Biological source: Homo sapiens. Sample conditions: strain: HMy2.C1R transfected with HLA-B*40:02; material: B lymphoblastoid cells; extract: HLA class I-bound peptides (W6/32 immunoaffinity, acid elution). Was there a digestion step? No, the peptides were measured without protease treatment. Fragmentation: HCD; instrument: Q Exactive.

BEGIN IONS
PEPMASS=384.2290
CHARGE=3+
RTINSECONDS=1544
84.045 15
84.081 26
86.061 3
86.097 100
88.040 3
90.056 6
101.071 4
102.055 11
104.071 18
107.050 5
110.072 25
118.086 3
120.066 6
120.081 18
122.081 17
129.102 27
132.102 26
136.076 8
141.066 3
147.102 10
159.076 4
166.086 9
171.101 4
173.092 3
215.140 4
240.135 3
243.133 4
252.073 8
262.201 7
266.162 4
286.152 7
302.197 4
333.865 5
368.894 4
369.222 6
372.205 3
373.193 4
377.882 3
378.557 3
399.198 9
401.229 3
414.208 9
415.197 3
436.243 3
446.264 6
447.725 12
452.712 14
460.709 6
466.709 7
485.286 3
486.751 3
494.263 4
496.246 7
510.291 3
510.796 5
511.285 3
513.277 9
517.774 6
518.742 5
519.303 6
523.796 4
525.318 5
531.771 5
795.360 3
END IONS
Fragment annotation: 132.10 = y1 +L; 525.32 = y4 +HKQ; 286.15 = b2 +RE; 414.21 = b3 +Q; 513.28 = b4 +V; 446.26 = b7++ +LHK; 510.29 = b8++ +Q; 243.13 = y2-NH3; 496.25 = b4-NH3; 485.29 = a4; 378.56 = precursor-NH3+++; 84.05 = E-H2O immonium; 84.08 = K-NH3 immonium; 86.10 = L/I immonium; 101.07 = Q immonium; 102.06 = E immonium; 110.07 = H immonium
Match: REQVLHKQL 99%
Molecular formula: C50H87N17O14
Intensity explained: 46%
Cleavages seen: 6 of 8
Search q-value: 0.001
Protein match: BRISC complex subunit Abraxas 2 (ABRAXAS2, Q15018)